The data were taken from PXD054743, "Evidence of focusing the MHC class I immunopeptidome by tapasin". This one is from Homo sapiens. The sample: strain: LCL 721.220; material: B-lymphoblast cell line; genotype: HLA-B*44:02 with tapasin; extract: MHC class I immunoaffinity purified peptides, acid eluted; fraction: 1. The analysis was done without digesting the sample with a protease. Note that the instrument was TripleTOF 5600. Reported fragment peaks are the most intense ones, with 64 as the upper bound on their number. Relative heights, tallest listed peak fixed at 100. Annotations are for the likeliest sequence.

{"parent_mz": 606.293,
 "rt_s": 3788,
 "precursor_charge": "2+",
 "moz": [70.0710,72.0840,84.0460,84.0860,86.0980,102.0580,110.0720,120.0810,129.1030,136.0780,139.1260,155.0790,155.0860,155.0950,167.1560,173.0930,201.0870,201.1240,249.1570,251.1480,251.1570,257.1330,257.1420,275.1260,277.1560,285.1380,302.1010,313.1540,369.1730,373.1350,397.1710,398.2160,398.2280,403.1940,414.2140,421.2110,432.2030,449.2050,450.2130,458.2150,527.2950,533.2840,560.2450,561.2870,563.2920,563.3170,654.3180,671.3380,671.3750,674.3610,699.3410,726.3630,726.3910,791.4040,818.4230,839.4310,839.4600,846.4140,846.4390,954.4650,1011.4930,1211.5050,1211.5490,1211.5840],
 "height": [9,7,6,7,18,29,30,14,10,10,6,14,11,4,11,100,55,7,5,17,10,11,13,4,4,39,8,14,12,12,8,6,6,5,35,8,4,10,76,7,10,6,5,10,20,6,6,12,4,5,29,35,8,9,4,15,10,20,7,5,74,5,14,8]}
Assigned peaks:
y(2)	313.1540
y(3)	450.2130
y(4)	563.2920
y(5)	726.3630
y(7)	954.4650
y(8)	1011.4930
b(2)	201.0870
b(4)	373.1350
y(3)-H2O	432.2030
a(2)	173.0930
internal LY-CO	249.1570
internal LH	251.1480
internal LY	277.1560
internal LHF	398.2160
internal YLH	414.2140
internal GDLY	449.2050
internal LYLH	527.2950
L/I immonium	86.0980
H immonium	110.0720
F immonium	120.0810
Y immonium	136.0780
Possible sequences:
1. AEGDLYLHFF, 0.99
Calculated monoisotopic mass: 1210.5659 Da; Explained intensity: 56%; Bonds covered: 7 of 9; Species: Homo sapiens; Precursor neutral mass: 1210.571 Da